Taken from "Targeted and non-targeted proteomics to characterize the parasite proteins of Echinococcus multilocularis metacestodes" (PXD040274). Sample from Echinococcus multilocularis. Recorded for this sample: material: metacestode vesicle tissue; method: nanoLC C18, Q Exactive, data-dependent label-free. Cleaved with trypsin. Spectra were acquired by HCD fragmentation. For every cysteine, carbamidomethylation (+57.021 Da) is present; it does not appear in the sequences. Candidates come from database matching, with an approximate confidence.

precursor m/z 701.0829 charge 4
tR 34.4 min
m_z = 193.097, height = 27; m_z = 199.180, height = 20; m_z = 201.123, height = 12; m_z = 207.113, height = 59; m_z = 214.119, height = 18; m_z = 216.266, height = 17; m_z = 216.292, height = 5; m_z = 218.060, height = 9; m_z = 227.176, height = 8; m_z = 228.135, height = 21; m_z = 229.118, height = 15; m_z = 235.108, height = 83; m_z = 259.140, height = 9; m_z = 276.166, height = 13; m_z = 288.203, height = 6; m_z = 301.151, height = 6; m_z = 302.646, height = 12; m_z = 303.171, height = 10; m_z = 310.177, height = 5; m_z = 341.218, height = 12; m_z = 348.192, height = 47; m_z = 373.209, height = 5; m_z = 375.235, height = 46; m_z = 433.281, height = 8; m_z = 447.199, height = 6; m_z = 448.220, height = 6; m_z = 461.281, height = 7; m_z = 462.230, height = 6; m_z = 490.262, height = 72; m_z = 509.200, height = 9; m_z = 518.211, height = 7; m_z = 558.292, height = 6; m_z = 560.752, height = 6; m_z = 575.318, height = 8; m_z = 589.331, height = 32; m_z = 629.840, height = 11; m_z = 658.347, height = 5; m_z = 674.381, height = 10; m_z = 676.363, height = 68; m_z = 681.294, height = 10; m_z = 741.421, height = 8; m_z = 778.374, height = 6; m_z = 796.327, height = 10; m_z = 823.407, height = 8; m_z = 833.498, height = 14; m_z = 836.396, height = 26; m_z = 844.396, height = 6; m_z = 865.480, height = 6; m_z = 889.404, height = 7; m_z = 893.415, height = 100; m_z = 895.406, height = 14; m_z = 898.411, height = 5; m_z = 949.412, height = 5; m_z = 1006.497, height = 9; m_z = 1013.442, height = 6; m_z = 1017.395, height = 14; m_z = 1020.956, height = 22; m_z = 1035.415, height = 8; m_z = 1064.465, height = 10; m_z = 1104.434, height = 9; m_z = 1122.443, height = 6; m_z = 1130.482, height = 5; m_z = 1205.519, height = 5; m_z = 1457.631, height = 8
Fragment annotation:
  276.17 y2
  375.24 y3
  490.26 y4
  589.33 y5
  676.36 y6
  836.40 y7
  893.42 y8
  1006.50 y9
  1020.96 y18²⁺
  1064.47 y19²⁺
  235.11 b2
  348.19 b3
  575.32 b5
  674.38 b6
  898.41 b16²⁺
  259.14 y2-NH3
  658.35 y6-H2O
  558.29 b5-NH3
  889.40 b16-H2O²⁺
  207.11 a2
  199.18 internal LI-CO
  201.12 internal SI
  214.12 internal NV
  218.06 internal GC
  227.18 internal LI
  228.14 internal IN
  301.15 internal NVS
  341.22 internal LIN
  447.20 internal PPDH
Call: YALINVSPPDHHGFCSIGCSVDVTR
Conf.: almost certain
PTMs: only the fixed ones
Calculated monoisotopic mass: 2800.3061 Da
Precursor mass error: -1.3 ppm
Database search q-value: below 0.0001
Precursor neutral mass: 2800.302 Da